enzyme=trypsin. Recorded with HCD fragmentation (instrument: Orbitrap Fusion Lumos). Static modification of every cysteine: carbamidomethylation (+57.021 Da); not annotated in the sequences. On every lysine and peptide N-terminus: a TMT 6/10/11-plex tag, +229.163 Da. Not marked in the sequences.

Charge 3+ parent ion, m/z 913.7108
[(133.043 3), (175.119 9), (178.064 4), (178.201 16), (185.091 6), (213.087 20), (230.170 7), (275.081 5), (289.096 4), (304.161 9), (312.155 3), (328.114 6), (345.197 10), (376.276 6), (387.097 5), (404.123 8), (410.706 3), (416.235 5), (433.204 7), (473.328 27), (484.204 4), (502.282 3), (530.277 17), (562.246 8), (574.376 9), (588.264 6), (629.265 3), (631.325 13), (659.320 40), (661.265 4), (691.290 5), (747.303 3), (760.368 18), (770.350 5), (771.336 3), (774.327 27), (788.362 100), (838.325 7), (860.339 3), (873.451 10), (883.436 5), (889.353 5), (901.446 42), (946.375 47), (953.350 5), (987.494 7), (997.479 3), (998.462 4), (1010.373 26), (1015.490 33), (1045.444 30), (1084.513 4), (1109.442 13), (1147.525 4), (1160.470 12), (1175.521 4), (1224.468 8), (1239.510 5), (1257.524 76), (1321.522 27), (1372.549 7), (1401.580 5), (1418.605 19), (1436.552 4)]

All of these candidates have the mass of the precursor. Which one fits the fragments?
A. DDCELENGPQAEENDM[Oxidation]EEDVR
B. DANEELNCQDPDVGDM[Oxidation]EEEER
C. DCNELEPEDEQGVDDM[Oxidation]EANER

Choice B (DANEELNCQDPDVGDM[Oxidation]EEEER). Number of matched b and y ions: 2 for A, 22 for B and 3 for C.

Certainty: confident, 99%
Annotation: 133.04 = immonium C(cam), 175.12 = y1, 185.09 = internal-DP-CO, 213.09 = internal-DP, 230.17 = tag ion, 275.08 = internal-NC, 289.10 = internal-CQ, 304.16 = y2, 312.16 = internal-PDV, 328.11 = internal-DPD, 345.20 = b1, 404.12 = internal-CQD, 416.24 = b2, 433.20 = y3, 484.20 = internal-PDVGD, 502.28 = a3, 530.28 = b3, 562.25 = y4, 629.27 = y11-CH4SO²⁺, 631.33 = a4, 659.32 = b4, 661.27 = y11²⁺, 691.29 = y5, 760.37 = a5, 770.35 = b5-H2O, 771.34 = b5-NH3, 774.33 = y6-CH4SO, 788.36 = b5, 838.33 = y6, 873.45 = a6, 883.44 = b6-H2O, 889.35 = y7-CH4SO, 901.45 = b6, 946.38 = y8-CH4SO, 953.35 = y7, 987.49 = a7, 997.48 = b7-H2O, 998.46 = b7-NH3, 1010.37 = y8, 1015.49 = b7, 1045.44 = y9-CH4SO, 1109.44 = y9, 1147.53 = a8, 1160.47 = y10-CH4SO, 1175.52 = b8, 1224.47 = y10, 1257.52 = y11-CH4SO, 1321.52 = y11, 1372.55 = y12-CH4SO, 1401.58 = b10-NH3, 1418.61 = b10, 1436.55 = y12